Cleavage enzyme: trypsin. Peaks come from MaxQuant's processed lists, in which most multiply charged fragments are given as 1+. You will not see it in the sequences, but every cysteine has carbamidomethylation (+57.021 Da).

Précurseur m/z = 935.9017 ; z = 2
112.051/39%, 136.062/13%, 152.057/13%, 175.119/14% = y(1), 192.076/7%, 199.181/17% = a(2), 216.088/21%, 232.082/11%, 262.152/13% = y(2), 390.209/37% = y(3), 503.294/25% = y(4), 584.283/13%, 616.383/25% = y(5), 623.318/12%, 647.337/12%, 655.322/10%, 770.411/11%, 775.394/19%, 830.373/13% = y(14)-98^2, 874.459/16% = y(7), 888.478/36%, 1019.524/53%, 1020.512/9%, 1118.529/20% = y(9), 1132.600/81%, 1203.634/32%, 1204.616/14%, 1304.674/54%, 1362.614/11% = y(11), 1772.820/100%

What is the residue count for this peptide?
Residues: 15.

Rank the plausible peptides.
1) LLS[Phospho]DDEDEEELIQSR: very high, 99%

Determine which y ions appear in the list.
y1, y2, y3, y4, y5, y7, y9 and y11.